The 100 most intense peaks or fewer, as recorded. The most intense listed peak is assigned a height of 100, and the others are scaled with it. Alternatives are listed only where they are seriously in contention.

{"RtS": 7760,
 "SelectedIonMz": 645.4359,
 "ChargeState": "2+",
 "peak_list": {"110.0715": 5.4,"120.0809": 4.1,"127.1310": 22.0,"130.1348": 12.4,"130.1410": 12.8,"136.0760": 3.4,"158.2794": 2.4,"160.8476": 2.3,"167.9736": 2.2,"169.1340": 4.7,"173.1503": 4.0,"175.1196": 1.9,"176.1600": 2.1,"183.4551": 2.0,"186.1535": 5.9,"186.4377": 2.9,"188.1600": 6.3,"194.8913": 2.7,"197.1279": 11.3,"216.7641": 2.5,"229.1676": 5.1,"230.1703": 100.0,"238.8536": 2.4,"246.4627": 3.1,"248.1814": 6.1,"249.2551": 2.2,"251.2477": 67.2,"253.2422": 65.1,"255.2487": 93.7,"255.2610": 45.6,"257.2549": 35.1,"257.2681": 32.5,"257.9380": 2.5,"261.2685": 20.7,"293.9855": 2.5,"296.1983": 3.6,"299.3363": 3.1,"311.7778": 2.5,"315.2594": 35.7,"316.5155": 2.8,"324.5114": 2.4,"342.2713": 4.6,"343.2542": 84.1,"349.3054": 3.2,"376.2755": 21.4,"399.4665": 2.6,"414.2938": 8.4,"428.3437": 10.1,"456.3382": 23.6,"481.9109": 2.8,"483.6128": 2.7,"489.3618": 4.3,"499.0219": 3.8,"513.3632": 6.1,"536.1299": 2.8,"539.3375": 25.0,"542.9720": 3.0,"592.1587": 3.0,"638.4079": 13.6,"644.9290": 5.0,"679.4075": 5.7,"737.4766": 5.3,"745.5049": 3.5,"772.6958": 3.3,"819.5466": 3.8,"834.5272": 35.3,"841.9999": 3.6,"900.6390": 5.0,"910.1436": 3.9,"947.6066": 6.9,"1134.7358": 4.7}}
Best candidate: [+229.1629]-LIPVVYK[+229.1629], probability 50%; or [+229.1629]-IIPVVYK[+229.1629], probability 50%
Precursor neutral mass: 1288.857 Da
Interpreted peaks for the first candidate: cleaved tag = 230.1703 | b1 = 343.2542 | a1 = 315.2594 | y5 = 834.5272 | y2 = 539.3375 | b2 = 456.3382 | tag reporter = 127.1310 | y1 = 376.2755 | y3 = 638.4079 | tag reporter = 130.1410 | tag reporter = 130.1348 | a2 = 428.3437 | y6 = 947.6066 | y4 = 737.4766 | internal PVV = 296.1983 | imm Y = 136.0760

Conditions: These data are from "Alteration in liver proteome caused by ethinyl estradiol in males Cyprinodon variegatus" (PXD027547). This one is from Cyprinodon variegatus. Conditions of this sample: run type: fraction series; material: liver; sex: male; TMT mix: 5 ethinyl estradiol 100 ng/L pools and 5 solvent control (DMSO) pools; time: 7 days exposure. Protein cleavage by trypsin. Spectrometer: LTQ Orbitrap Elite.